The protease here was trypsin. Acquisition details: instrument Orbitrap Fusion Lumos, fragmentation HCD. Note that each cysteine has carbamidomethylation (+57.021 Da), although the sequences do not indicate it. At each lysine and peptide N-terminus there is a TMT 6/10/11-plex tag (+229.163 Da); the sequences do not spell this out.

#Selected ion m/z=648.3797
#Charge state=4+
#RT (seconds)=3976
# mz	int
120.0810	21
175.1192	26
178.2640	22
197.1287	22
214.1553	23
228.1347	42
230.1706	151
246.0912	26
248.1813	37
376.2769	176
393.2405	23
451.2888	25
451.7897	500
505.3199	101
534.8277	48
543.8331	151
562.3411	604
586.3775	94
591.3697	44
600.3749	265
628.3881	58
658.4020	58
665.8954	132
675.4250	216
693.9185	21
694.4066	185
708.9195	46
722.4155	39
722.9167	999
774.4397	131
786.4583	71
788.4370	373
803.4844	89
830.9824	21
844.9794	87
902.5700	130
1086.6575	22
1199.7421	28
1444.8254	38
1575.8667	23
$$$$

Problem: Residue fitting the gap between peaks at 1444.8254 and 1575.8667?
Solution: Between the peaks lies a gap of 131.0413, matching methionine (M), for which the residue mass is 131.0405.

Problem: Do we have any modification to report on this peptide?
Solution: The answer is no.

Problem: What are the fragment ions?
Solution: 376.2769 y1; 505.3199 y2; 562.3411 y3; 675.4250 y4; 803.4844 y5; 902.5700 b4; 451.7897 b4^2+; 1086.6575 b6; 543.8331 b6^2+; 1199.7421 b7; 600.3749 b7^2+; 665.8954 b8^2+; 694.4066 b9^2+; 1444.8254 b10; 722.9167 b10^2+; 1575.8667 b11; 788.4370 b11^2+; 844.9794 b12^2+; 658.4020 y4-NH3; 786.4583 y5-NH3; 393.2405 y5-H2O^2+; 534.8277 b6-H2O^2+; 591.3697 b7-H2O^2+; 228.1347 int VQ; 246.0912 int MGG; 230.1706 tag ion

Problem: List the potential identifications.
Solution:
- VKTDPSIMGGMIVQIGEK 99%

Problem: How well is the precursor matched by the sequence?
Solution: Calc. m/z 648.3783, error +2.1 ppm.

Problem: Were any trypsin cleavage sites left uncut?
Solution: 1, after K2.

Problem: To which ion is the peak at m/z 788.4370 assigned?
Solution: Assignment for m/z 788.4370: b11^2+, i.e. the first 11 residues (VKTDPSIMGGM), charge 2+.

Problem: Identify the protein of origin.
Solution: ATP synthase peripheral stalk subunit OSCP, mitochondrial (Atp5po, A0A9J7FYF9), residues 218 to 235; the same sequence is also encoded elsewhere (other genes: 2).